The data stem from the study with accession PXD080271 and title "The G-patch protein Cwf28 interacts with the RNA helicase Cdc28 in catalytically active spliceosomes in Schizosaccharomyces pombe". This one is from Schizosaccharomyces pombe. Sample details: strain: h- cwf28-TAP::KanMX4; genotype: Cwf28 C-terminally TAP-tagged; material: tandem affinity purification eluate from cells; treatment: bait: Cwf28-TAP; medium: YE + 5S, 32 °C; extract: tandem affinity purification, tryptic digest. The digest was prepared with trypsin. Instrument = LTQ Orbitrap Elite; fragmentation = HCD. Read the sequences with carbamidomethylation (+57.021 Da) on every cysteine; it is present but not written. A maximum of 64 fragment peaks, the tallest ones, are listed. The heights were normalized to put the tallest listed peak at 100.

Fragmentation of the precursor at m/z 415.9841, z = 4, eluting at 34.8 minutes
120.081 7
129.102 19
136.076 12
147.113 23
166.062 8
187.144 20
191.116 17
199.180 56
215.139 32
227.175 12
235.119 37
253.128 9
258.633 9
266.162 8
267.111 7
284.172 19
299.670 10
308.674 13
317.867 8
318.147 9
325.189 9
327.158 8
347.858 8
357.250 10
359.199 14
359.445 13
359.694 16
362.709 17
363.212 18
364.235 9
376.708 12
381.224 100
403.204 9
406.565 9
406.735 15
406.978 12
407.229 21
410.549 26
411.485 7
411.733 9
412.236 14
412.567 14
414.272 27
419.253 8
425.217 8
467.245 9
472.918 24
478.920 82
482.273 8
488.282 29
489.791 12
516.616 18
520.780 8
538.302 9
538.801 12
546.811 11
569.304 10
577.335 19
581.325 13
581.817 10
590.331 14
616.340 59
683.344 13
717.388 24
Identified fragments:
y1 +K	147.113
y2 +H	284.172
y3 +P	381.224
y3++	191.116
y4 +T	482.273
y5 +S	569.304
y6 +N	683.344
y9++ +PFL	520.780
y12+++ +HEK	478.920
y12++++	359.445
y13+++ +I	516.616
b2 +LI	227.175
b3 +H	364.235
b8++	489.791
b9++ +N	546.811
b10++ +S	590.331
y1-H2O	129.102
y2-H2O	266.162
y3-H2O	363.212
b9-NH3++	538.302
b10-H2O++	581.325
b10-NH3++	581.817
a2	199.180
precursor-H2O++++	411.485
precursor-NH3++++	411.733
internal PH	235.119
internal HE	267.111
immonium F	120.081
y12++++ 13C	359.694
b9-NH3++ 13C	538.801
Call: LIHEKPFLNSTPHK (near certain, 99%)
Elemental formula: C77H121N21O20
Precursor mass error: -1.4 ppm
Share of listed intensity explained: 53%
Bonds covered: 10 of 13
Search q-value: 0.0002
Source protein: Pre-mRNA-splicing factor prp12 (prp12, Q9UTT2)
Taxon: Schizosaccharomyces pombe
Neutral mass: 1659.907 Da
Order not shown by the fragments: E4-K5, P6-L8